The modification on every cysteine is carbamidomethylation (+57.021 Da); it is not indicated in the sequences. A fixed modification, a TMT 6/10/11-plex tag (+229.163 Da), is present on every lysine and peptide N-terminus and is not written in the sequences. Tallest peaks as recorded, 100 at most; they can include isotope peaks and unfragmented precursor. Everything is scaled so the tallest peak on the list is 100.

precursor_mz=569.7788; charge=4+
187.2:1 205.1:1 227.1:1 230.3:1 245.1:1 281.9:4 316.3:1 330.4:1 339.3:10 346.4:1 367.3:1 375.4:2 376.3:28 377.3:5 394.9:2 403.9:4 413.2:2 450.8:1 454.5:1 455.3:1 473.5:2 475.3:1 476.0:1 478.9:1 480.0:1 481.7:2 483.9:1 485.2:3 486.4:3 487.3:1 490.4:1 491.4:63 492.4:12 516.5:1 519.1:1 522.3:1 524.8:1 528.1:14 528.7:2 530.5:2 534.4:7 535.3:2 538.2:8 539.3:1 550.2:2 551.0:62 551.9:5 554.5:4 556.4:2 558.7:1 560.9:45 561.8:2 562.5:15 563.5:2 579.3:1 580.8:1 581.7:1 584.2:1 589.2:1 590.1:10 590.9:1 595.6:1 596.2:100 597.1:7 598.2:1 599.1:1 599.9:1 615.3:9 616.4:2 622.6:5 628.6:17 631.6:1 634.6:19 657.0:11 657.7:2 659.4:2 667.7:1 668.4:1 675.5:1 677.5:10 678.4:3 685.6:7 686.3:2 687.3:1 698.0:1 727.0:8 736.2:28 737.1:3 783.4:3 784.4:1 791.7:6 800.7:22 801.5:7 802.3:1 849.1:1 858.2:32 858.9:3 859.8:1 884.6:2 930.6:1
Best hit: QREEQAEPDGTEDADK, probability 0.99
Molecular formula: C87[13C]8H152N24[15N]2O38
Calculated mass: 2275.0970 Da
Error: -4.8 ppm
Cleavages seen: 8 of 15
Source protein: Myosin-6 (Myh6, Q02566)
Protein positions: 369-384
Species: Mus musculus
Ion assignments: y1 +K (376.3) | y2 +D (491.4) | y3 +A (562.5) | y3++ (281.9) | y4 +D (677.5) | y4++ (339.3) | y5++ +E (403.9) | b7++ (551.0) | b9++ +PD (657.0) | b10++ +G (685.6) | b11++ +T (736.2) | b12++ +E (800.7) | b13++ +D (858.2) | y2-H2O (473.5) | y4-H2O (659.4) | b11-H2O++ (727.0) | a3 (615.3) | y1 isotope (377.3) | y2 isotope (492.4) | y3 isotope (563.5) | y4 isotope (678.4)

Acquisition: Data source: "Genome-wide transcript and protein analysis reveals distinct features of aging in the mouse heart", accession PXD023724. Species of origin: Mus musculus. Conditions of this sample: strain: Diversity Outbred; material: heart; mixed in run: 10 mice of ages 6, 12 and 18 months, both sexes. Digestion: trypsin. The instrument was Orbitrap Fusion, and the fragmentation method was CID. The fragment scans are low resolution (about ±0.5 m/z).